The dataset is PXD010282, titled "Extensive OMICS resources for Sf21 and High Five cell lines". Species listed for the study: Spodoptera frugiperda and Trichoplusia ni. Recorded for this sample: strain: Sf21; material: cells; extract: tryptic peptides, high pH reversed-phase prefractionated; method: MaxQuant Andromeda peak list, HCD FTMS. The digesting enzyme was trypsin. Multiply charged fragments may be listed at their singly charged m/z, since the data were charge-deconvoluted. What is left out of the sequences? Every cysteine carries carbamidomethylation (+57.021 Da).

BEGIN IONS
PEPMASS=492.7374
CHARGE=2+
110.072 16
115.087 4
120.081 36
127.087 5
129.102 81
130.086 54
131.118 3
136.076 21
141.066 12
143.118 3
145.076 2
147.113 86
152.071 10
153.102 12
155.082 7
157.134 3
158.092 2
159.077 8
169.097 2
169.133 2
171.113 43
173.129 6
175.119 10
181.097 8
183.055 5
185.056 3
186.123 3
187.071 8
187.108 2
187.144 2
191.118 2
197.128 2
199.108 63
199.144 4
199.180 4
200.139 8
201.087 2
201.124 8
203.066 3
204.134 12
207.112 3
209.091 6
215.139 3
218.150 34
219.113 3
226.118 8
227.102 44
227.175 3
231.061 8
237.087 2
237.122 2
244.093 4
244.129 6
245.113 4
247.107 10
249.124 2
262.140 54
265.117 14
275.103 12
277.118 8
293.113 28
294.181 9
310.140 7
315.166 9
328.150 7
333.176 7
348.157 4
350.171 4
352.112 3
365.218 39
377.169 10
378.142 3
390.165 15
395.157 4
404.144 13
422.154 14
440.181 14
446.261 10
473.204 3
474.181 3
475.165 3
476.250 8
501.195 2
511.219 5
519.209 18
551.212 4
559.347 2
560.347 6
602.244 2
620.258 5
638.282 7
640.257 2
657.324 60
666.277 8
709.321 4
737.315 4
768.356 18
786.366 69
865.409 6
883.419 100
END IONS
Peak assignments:
- 147.113: y1
- 218.150: y2
- 365.218: y3
- 657.324: y5
- 786.366: y6
- 883.419: y7
- 199.108: b2
- 328.150: b3
- 620.258: b5
- 129.102: y1-H2O
- 130.086: y1-NH3
- 200.139: y2-H2O
- 201.124: y2-NH3
- 476.250: y4-H2O
- 768.356: y6-H2O
- 865.409: y7-H2O
- 181.097: b2-H2O
- 310.140: b3-H2O
- 473.204: b4-H2O
- 602.244: b5-H2O
- 171.113: a2
- 191.118: internal FA-CO
- 209.091: internal PE-H2O
- 219.113: internal FA
- 227.102: internal PE
- 249.124: internal EF-CO
- 265.117: internal EY-CO
- 275.103: internal EY-H2O
- 277.118: internal EF
- 293.113: internal EY
- 348.157: internal EFA
- 390.165: internal PEY
- 404.144: internal EYE-H2O
- 422.154: internal EYE
- 440.181: internal YEF
- 511.219: internal YEFA
- 519.209: internal PEYE
- 666.277: internal PEYEF
- 737.315: internal PEYEFA
- 120.081: immonium F
- 136.076: immonium Y
Putative peptide: TPEYEFAK (99%)
Mods: none
Formula: C46H65N9O15
Precursor mass error: +0.2 ppm